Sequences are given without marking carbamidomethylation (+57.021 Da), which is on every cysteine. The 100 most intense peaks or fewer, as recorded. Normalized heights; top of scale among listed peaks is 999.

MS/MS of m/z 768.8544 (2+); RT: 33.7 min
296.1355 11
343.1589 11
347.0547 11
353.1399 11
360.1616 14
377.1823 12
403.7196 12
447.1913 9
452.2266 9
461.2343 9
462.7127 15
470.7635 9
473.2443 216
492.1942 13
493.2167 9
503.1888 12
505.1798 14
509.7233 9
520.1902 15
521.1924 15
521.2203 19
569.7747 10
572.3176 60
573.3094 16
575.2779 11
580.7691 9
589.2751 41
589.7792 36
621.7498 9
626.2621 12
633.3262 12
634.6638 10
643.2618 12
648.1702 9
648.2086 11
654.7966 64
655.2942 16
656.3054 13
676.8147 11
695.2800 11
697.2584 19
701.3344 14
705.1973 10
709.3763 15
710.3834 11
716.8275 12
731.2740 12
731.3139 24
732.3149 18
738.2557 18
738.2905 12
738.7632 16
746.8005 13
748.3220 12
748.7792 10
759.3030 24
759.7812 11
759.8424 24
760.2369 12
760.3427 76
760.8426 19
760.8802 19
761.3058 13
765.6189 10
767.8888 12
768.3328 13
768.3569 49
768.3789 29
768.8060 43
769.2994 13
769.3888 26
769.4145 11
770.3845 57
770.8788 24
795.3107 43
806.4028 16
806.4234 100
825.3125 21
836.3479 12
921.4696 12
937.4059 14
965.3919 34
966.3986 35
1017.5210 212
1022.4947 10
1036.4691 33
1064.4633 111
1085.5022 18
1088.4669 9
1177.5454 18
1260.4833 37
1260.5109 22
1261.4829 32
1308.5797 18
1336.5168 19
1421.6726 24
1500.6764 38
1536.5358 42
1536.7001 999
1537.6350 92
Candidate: DIMCPNPHVPGGSR
Probability correct: 99%
Modified residues: only the fixed ones
Formula: C63H101N21O20S2
Error: -2.0 ppm
Explained intensity: 63%
Bonds covered: 8 of 13
Residues whose order the peaks leave open: P5-N6, P10-R14
Explained peaks:
prec 1536.70
y5 473.24
y10 1017.52
b9 1064.46
y8 806.42
prec-NH3++ 760.34
y12++ 654.80
y6 572.32
y11++ 589.28
y11++ 13C 589.78
b8 13C 966.40
b8 965.39
a9 1036.47
prec-H2O++ 759.84
y13 1421.67
prec-NH3++ 13C 760.84
y12 1308.58
y11 1177.55
y12++ 13C 655.29
y7 709.38
b4 520.19
b3 360.16
a4 492.19
b6 731.27
y8++ 403.72
y7 13C 710.38
y11-NH3++ 580.77
y9-NH3++ 452.23

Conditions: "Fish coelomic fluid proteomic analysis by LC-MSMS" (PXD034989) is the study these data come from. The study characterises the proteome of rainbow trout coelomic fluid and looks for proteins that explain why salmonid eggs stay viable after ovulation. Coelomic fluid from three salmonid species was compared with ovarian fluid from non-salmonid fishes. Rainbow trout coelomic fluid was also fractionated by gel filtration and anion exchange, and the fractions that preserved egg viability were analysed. Digestion of the proteins employed trypsin. The instrument was timsTOF Pro.